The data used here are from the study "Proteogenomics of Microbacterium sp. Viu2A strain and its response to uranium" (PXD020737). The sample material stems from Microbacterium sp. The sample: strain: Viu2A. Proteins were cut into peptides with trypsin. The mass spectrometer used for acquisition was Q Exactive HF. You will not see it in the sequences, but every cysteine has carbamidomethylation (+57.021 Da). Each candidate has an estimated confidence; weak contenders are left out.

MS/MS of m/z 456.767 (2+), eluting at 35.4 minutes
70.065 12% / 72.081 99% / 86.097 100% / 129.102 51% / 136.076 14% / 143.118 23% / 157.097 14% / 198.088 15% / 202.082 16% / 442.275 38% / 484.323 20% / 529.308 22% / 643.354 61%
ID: VGLNSPVAR
Confidence: almost certain
Lower-ranked matches: none
Monoisotopic mass: 911.5189 Da | Intensity explained: 85% | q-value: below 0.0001 | Neutral mass: 911.519 Da | Order not shown by the fragments: V1-G2, P6-R9
Fragment ions: 86.10 Imm-L/I; 72.08 Imm-V; 643.35 y6+; 129.10 a2+; 442.28 y4+; 529.31 y5+; 202.08 internal NS; 157.10 b2+; 70.07 Imm-P